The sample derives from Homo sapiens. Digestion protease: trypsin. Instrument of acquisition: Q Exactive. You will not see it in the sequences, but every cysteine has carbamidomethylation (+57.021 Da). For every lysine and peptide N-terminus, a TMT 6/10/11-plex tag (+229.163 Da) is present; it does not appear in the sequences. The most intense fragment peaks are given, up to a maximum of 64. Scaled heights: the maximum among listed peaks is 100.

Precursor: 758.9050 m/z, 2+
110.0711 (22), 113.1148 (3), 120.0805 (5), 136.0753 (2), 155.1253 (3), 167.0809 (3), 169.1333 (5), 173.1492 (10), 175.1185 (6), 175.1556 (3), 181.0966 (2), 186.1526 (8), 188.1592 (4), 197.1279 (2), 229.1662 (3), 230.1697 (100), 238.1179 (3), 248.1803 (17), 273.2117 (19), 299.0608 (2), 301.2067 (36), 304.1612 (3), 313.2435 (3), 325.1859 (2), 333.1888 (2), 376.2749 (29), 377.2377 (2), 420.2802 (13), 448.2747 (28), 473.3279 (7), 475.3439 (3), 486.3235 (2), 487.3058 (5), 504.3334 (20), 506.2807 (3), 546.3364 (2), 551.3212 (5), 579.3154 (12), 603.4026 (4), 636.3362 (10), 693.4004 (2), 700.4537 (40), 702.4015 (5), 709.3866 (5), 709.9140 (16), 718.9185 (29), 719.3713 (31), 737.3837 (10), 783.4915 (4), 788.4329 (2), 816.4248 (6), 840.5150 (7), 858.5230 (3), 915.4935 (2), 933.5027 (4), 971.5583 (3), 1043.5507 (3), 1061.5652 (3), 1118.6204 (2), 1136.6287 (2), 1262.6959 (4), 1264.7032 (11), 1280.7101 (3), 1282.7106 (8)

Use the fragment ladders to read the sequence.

Precursor m/z 758.9050 at 2+ works out to 1515.795 Da neutral mass.

y series, C-terminal residue first, counted from water plus a proton (19.018):
y1 376.2749: +357.2571 = K(+229.16)
y2 504.3334: +128.0585 = Q
y3 603.4026: +99.0692 = V
y4 700.4537: +97.0511 = P
From the last y ion to the intact peptide (MH+): 816.35 = a gap (residues unknown)

Reading from the N-terminal end, the b series starts at a proton (1.007):
b1 301.2067: +300.1994 = A with the terminal +229.16
b2 448.2747: +147.0680 = F
b3 579.3154: +131.0407 = M
b4 636.3362: +57.0208 = G

The complement of y 700.4537 lies 181.02 from b 636.3362: T(+79.97)

The peptide that matches is AFMGT[+79.9663]PVQK, with a calculated mass of 1515.793 Da.

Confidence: 0.99
Fragment ions: 230.1697 -> whole tag | 700.4537 -> y4 | 301.2067 -> b1 | 719.3713 -> b5-98 | 376.2749 -> y1 | 448.2747 -> b2 | 504.3334 -> y2 | 273.2117 -> a1 | 709.9140 -> p-98(2+) | 420.2802 -> a2 | 579.3154 -> b3 | 636.3362 -> b4 | 840.5150 -> y6-98 | 816.4248 -> b6-98 | 551.3212 -> a3 | 169.1333 -> internal-PV-28 | 120.0805 -> Imm-F | 487.3058 -> y2-17 | 603.4026 -> y3 | 783.4915 -> y5-98 | 971.5583 -> y7-98 | 1043.5507 -> b8-98 | 325.1859 -> internal-PVQ | 915.4935 -> b7-98 | 486.3235 -> y2-18 | 197.1279 -> internal-PV | 1118.6204 -> y8-98